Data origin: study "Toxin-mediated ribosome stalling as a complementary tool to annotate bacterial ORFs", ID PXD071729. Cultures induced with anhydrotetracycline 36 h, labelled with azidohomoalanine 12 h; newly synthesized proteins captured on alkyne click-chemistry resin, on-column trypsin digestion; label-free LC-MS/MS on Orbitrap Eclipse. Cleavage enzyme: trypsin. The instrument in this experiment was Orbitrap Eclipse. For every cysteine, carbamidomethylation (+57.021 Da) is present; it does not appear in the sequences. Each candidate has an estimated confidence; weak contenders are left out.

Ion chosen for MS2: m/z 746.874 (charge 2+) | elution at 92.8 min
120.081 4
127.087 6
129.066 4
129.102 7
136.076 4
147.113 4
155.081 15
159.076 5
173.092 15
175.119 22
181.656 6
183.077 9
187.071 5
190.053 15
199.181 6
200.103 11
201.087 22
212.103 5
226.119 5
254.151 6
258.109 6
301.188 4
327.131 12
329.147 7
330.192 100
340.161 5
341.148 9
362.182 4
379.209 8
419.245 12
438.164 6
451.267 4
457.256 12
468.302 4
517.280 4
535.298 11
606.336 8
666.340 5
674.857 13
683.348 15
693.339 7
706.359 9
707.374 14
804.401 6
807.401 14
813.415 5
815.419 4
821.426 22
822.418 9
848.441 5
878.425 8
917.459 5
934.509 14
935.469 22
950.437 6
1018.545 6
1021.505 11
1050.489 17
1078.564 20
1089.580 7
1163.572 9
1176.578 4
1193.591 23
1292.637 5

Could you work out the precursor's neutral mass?
1491.733 Da = 2 × (m/z − 1.00728).

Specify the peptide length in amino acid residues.
Length: 15 residues.

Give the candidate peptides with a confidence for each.
EAVDGSINTAGVFGR
Confidence: very high
Close rivals: none found

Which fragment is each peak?
175.119  y(1)
379.209  y(3)
535.298  y(5)
606.336  y(6)
821.426  y(8)
934.509  y(9)
1078.564  y(11)
1193.591  y(12)
201.087  b(2)
362.182  y(3)-NH3
804.401  y(8)-NH3
183.077  b(2)-H2O
173.092  a(2)
120.081  immonium F
Likely co-fragmented peptide: GAAELDGATATDMLR/2 at m/z 746.36, with b(2) 129.066, b(3) 200.103, b(4) 329.147, y(3) 419.245, y(6) 706.359, y(7) 807.401, y(10) 1050.489, y(11) 1163.572